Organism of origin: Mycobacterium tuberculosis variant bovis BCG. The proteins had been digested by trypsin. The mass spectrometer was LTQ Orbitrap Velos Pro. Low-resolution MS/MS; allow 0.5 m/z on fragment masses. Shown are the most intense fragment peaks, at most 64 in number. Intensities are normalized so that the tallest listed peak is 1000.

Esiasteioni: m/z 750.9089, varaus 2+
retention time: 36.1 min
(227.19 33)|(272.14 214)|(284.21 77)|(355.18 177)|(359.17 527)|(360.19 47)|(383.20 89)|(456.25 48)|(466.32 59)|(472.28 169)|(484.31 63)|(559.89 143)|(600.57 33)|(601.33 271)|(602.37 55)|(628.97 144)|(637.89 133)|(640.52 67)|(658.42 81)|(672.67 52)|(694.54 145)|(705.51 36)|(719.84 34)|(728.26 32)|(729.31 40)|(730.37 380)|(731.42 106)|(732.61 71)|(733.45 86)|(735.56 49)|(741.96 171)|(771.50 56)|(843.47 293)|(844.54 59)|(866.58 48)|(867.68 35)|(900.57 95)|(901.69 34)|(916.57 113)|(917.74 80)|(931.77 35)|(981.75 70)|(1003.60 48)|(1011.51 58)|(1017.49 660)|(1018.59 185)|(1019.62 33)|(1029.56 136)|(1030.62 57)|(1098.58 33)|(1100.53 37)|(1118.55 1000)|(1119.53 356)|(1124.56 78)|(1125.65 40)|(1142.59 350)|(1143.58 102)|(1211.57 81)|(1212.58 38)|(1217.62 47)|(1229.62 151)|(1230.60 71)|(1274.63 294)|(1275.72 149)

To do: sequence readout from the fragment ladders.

The precursor at m/z 750.9089 with charge 2+ has a neutral mass of 1499.803 Da.

y series, read from the C-terminus, starting from water plus a proton (19.018):
y2 272.14: +253.12 = a gap, perhaps P + R
y3 359.17: +87.03 = S
y4 472.28: +113.11 = L/I
y5 601.33: +129.05 = E
y6 730.37: +129.04 = E
y7 843.47: +113.10 = L/I
y(n) 1017.49: +174.02 = perhaps S + S
y(n) 1118.55: +101.06 = T
y(n) 1217.62: +99.07 = V
y(n) 1274.63: +57.01 = G
Beyond the last y ion, up to the whole peptide (MH+): 226.18 = a gap, perhaps E + P, or L/I + L/I

b fragments, read from the N-terminus, starting with one proton (1.007):
b2 227.19: +226.18 = a gap, perhaps E + P, or L/I + L/I
b3 284.21: +57.02 = G
b4 383.20: +98.99 = V
b5 484.31: +101.11 = T
b(n) 658.42: +174.11 = perhaps S + S
b(n) 771.50: +113.08 = L/I
b(n) 900.57: +129.07 = E
b(n) 1029.56: +128.99 = E
b(n) 1142.59: +113.03 = L/I
b(n) 1229.62: +87.03 = S
From the last b ion up to MH+ less water: 253.18 = a gap, perhaps P + R

What the steps support is (226.18 Da)GVT(174.11 Da)LEELS(253.12 Da); they leave the rest open. I and L are not distinguished.

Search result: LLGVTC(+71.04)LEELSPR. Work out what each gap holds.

226.18 Da is LL, whose residues add up to 226.168.
174.11 Da is C(+71.04), whose residues add up to 174.046.
253.12 Da is PR, whose residues add up to 253.154.
Total: 1499.802 Da calculated, 1499.803 Da from the precursor.

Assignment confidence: 90%
Marked peaks:
b2: 227.19
y2: 272.14
b3: 284.21
a4: 355.18
y3: 359.17
y3 13C: 360.19
b4: 383.20
a5: 456.25
b5-H2O: 466.32
y4: 472.28
b5: 484.31
y9++: 559.89
y5: 601.33
y5 13C: 602.37
y11-H2O++: 628.97
y11++: 637.89
b6: 658.42
y12++: 694.54
y6: 730.37
y6 13C: 731.42
p-H2O++: 741.96
b7: 771.50
y7: 843.47
y7 13C: 844.54
b8: 900.57
b8 13C: 901.69
b9-H2O: 1011.51
y8: 1017.49
y8 13C: 1018.59
b9: 1029.56
b9 13C: 1030.62
y9-H2O: 1100.53
y9: 1118.55
y9 13C: 1119.53
b10-H2O: 1124.56
b10-H2O 13C: 1125.65
b10: 1142.59
b10 13C: 1143.58
b11-H2O: 1211.57
b11-H2O 13C: 1212.58
y10: 1217.62
b11: 1229.62
b11 13C: 1230.60
y11: 1274.63
y11 13C: 1275.72